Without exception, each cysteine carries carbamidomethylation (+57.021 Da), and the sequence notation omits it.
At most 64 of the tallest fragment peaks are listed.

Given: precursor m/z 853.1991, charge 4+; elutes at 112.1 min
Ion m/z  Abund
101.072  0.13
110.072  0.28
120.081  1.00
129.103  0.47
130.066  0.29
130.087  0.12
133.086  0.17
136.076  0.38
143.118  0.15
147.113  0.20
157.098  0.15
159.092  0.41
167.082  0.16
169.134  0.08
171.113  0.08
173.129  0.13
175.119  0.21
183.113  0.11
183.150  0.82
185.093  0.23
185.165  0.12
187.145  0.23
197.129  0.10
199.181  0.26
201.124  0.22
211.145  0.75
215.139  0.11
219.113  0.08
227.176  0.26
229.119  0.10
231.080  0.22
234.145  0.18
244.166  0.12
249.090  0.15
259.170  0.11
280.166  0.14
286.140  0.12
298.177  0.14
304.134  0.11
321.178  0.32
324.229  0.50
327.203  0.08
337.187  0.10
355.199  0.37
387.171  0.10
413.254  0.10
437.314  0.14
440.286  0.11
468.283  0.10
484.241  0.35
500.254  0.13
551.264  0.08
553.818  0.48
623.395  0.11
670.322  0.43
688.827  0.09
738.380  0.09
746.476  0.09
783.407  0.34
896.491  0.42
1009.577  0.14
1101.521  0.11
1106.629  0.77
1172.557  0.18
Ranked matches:
  FSPHFLDWAAFGVM[Oxidation]TLPSIGIPLLLWYSSK - 0.90
Modified residues: oxidation on M14 | Elemental formula: C167H241N35O40S | Monoisotopic mass: 3408.7621 Da | Matched intensity: 86% | Cleavages seen: 12 of 29 | Protein match: Translocon-associated protein subunit beta (SSR2, P43308) | Stretches of unproven order: F1-A9, F11-G12, V13-I21
Fragment annotation: immonium H at 110.072 | immonium F at 120.081 | y1-H2O at 129.103 | y1-NH3 at 130.087 | immonium Y at 136.076 | int IG-CO at 143.118 | y1 at 147.113 | int GV at 157.098 | immonium W at 159.092 | int SP-H2O at 167.082 | int IG at 171.113 | int SI-CO at 173.129 | int SI-H2O at 183.113 | int LP-CO at 183.150 | int SP at 185.093 | int TL-CO at 187.145 | int TL-H2O at 197.129 | int LL-CO at 199.181 | int SI at 201.124 | int LP at 211.145 | int TL at 215.139 | int AF at 219.113 | int LL at 227.176 | int LD at 229.119 | int M[Oxidation]T-H2O at 231.080 | y2 at 234.145 | int M[Oxidation]T at 249.090 | int LPS-H2O at 280.166 | int LPS at 298.177 | int GVM[Oxidation] at 304.134 | y3 at 321.178 | int IPL at 324.229 | int PSIG at 355.199 | int LLW at 413.254 | int IPLL at 437.314 | int PSIGI at 468.283 | y4 at 484.241 | b9++ at 551.264 | y9++ at 553.818 | int PLLLW at 623.395 | y5 at 670.322 | b12++ at 688.827 | y6 at 783.407 | y7 at 896.491 | y8 at 1009.577 | b9 at 1101.521 | y9 at 1106.629 | b10 at 1172.557

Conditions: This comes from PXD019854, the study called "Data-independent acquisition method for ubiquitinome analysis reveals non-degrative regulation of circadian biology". The origin of the sample is Homo sapiens. Sample details: strain: U2OS; material: cells; treatment: MG132 (proteasome inhibitor); dose: 10 µM; time: 4 h; medium: DMEM with 10% fetal bovine serum; extract: diGly (K-ε-GG) antibody enrichment; fraction: pool P2. Peptides were produced with trypsin as the protease. Instrument and fragmentation method: Q Exactive, HCD.